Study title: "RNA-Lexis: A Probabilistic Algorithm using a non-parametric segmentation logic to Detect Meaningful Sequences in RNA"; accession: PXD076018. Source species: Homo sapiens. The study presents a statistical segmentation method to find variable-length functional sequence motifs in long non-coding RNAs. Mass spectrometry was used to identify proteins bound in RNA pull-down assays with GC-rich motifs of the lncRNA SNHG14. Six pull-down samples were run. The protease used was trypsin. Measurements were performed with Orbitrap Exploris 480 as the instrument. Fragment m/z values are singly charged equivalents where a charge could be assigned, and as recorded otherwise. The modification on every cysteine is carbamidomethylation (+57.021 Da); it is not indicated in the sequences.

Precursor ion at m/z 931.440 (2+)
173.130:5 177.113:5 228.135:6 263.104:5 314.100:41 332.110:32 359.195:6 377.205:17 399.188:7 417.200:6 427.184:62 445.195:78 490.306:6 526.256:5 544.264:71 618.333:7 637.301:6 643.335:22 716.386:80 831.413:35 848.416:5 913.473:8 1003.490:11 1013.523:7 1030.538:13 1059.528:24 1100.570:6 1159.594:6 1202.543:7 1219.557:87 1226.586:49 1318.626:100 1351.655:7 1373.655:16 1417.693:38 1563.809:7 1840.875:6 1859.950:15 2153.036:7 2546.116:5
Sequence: [Acetyl]-SDSLVVCEVDPELTEK
How sure: high
Source protein: Glia maturation factor gamma (GMFG, O60234) | Protein positions: 2-17 | Measured neutral mass: 1860.865 Da
Fragment assignments: 314.100 b3-H2O+, 332.110 b3+, 359.195 y3-H2O+, 377.205 y3+, 417.200 a4+, 427.184 b4-H2O+, 445.195 b4+, 526.256 b5-H2O+, 544.264 b5+, 643.335 b6+, 716.386 y6+, 831.413 y7+, 1059.528 y9+, 1219.557 y10+, 1318.626 y11+, 1417.693 y12+